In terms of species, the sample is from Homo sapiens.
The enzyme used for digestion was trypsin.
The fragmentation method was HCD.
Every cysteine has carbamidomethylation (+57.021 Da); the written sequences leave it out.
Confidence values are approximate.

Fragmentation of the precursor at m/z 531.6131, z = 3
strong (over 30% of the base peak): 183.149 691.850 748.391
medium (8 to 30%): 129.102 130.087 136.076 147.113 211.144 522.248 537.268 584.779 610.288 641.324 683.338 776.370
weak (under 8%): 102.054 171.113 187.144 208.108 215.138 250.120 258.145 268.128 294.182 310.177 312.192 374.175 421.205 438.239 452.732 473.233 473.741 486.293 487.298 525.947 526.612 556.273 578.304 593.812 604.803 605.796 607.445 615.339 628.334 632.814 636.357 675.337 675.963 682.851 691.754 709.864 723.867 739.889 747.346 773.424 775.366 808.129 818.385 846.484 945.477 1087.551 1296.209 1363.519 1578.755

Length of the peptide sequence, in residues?
Peptide length = 14 residues.

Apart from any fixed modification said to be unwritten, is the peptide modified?
Negative.

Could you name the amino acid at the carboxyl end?
The residue is lysine (K).

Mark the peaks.
147.113: y1, 310.177: y2, 438.239: y3, 610.288: y5, 747.346: y6, 374.175: y6²⁺, 818.385: y7, 556.273: y9²⁺, 584.779: y10²⁺, 641.324: y11²⁺, 691.850: y12²⁺, 748.391: y13²⁺, 211.144: b2, 312.192: b3, 846.484: b8, 578.304: b11²⁺, 723.867: b13²⁺, 129.102: y1-H2O, 130.087: y1-NH3, 421.205: y3-NH3, 268.128: y4-H2O²⁺, 632.814: y11-NH3²⁺, 682.851: y12-H2O²⁺, 683.338: y12-NH3²⁺, 739.889: y13-NH3²⁺, 294.182: b3-H2O, 183.149: a2, 171.113: int(IG), 187.144: int(IT-CO), 215.138: int(IT), 136.076: immonium Y

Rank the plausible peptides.
PITIGRHAHGDQYK
Posterior probability: 99%
Alternative assignments: none

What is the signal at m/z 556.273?
m/z 556.273 is identified as y9²⁺, representing the last 9 residues (RHAHGDQYK), charge 2+.

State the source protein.
Isocitrate dehydrogenase [NADP], mitochondrial (IDH2, P48735), residues 167 to 180.

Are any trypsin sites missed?
1 in total, after R6.

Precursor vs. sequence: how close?
The deviation from the calculated m/z of 531.6146 is -2.8 ppm.